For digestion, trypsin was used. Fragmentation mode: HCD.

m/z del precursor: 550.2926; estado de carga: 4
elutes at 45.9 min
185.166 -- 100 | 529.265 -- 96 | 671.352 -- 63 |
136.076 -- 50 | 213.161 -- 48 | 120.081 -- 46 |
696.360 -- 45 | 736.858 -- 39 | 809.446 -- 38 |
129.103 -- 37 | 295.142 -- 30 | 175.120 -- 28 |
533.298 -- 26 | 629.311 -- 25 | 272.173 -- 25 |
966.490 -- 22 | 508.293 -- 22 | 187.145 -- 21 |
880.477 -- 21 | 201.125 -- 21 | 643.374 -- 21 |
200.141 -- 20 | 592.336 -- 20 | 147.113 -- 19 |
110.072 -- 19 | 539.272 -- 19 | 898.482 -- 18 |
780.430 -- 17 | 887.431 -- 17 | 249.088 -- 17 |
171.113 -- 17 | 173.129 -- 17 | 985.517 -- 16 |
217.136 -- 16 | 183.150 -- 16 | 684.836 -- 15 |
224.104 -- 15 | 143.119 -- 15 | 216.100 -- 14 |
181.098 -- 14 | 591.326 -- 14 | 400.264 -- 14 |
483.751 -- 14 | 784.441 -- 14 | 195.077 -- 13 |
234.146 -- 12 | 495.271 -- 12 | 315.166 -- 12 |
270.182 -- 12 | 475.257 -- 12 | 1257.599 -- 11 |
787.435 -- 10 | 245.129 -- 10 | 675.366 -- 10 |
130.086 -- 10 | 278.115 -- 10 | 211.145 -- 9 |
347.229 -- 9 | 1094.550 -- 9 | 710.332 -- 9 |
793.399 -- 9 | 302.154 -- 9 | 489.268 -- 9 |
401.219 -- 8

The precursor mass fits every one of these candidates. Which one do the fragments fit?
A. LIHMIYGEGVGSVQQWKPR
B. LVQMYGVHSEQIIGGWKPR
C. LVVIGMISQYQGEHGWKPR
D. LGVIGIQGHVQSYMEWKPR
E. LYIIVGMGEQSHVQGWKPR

C (LVVIGMISQYQGEHGWKPR).

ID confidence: 99%
Annotated peaks: 110.07 (immonium H), 136.08 (immonium Y), 143.12 (internal IG-CO), 171.11 (internal IG), 173.13 (internal IS-CO), 175.12 (y1), 185.17 (a2), 201.13 (internal IS), 213.16 (b2), 216.10 (internal SQ), 270.18 (internal VIG), 272.17 (y2), 302.15 (internal IGM), 400.26 (y3), 483.75 (y8 2+), 529.27 (y13 3+), 539.27 (y9-NH3 2+), 629.31 (y10 2+), 643.37 (y5), 736.86 (y12 2+), 780.43 (y6), 793.40 (y13 2+), 887.43 (y15 2+), 966.49 (y8), 1094.55 (y9)